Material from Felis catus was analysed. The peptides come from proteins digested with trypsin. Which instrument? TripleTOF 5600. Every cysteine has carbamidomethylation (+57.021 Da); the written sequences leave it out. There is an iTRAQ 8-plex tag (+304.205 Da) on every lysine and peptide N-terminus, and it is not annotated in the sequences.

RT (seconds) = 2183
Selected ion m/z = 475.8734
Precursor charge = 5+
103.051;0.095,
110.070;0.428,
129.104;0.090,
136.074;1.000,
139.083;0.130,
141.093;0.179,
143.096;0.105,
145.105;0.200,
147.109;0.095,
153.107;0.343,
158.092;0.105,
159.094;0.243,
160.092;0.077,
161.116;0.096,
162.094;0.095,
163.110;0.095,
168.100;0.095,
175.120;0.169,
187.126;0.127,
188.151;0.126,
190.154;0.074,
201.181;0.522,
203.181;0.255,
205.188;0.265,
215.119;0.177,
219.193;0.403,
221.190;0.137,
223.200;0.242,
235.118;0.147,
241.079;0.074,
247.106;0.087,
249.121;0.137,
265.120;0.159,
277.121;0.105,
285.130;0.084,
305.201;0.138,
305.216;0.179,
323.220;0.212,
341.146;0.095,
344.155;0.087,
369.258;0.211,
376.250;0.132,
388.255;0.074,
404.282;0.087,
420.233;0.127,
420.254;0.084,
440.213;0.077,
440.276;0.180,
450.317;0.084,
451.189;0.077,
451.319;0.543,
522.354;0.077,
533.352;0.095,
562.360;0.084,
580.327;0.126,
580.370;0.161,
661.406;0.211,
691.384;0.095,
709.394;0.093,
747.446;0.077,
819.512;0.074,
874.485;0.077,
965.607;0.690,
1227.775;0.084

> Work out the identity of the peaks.
451.32 y1 | 580.37 y2 | 709.39 y3 | 369.26 b1++ | 965.61 b3 | 1227.78 b5 | 562.36 y2-H2O | 691.38 y3-H2O | 136.07 Y immonium

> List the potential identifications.
KLDVYFEYEEK
Estimated confidence: 90%
Next best: none

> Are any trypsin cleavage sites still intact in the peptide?
1 found, after K1.

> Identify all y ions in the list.
y1, y2 and y3.

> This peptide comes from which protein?
Sec1 family domain containing 1 (SCFD1, A0ABI7YZY4), residues 416 to 426.